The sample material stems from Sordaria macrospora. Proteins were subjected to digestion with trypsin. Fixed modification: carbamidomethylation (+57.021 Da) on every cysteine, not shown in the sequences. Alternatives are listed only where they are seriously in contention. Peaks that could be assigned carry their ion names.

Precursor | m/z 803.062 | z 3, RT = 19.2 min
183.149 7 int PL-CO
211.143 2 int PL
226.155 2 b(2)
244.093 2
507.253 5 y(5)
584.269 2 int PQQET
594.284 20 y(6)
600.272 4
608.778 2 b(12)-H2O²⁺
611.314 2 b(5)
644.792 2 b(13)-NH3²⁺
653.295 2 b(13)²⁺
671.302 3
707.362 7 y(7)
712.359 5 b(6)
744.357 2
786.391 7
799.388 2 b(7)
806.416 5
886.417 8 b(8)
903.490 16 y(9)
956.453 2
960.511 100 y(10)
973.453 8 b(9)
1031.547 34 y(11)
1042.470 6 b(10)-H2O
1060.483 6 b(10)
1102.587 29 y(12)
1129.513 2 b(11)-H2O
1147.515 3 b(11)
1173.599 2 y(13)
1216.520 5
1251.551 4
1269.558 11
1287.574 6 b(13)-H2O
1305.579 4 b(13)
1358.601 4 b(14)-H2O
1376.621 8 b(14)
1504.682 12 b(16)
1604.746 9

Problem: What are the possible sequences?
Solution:
- KPQQETSSSSSSAAAGVPLSGTSSR, probability 0.98

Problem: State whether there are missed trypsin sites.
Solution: There are none.

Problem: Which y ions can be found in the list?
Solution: y5, y6, y7, y9, y10, y11, y12 and y13.

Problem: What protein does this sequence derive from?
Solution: Arf-GAP domain-containing protein (SMACR_04786, A0A8S9A0T4), residues 143 to 167.

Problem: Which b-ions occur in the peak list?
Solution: b2, b5, b6, b7, b8, b9, b10, b11, b13, b14 and b16.